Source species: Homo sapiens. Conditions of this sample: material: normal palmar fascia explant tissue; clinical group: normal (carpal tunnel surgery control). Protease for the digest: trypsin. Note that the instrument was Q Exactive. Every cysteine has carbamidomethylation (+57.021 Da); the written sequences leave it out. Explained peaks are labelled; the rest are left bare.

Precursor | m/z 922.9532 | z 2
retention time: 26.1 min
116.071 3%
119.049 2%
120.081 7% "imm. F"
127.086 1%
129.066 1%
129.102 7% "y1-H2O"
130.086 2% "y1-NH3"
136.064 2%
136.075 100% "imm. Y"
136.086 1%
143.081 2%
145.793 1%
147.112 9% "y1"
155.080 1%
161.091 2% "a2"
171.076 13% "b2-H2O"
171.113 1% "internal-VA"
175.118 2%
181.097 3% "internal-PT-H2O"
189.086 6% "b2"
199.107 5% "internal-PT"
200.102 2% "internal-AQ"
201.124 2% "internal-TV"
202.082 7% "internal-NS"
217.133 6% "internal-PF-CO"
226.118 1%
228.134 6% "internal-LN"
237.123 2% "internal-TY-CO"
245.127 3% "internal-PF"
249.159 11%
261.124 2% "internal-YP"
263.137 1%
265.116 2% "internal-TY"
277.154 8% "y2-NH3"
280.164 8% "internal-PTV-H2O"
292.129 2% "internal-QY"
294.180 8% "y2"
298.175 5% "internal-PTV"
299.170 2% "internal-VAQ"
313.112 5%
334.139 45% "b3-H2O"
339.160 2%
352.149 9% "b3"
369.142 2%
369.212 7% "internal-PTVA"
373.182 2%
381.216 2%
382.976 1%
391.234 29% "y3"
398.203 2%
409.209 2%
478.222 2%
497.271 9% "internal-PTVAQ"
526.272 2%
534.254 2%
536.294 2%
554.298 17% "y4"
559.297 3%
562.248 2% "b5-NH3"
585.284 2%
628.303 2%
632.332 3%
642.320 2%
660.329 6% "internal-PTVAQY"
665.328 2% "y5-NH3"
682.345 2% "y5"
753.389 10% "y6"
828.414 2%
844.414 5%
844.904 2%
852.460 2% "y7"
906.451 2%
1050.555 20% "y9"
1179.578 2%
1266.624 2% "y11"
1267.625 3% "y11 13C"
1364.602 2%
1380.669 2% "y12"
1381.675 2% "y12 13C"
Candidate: STYLNSEPTVAQYPFK (confident, 99%)
Formula: C85H125N19O27 | Precursor mass error: -4.0 ppm | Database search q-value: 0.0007 | Protein: Titin (TTN, Q8WZ42) | Taxon: Homo sapiens | Neutral mass: 1843.892 Da | Stretches of unproven order: S1-T2, S6-E7, P8-T9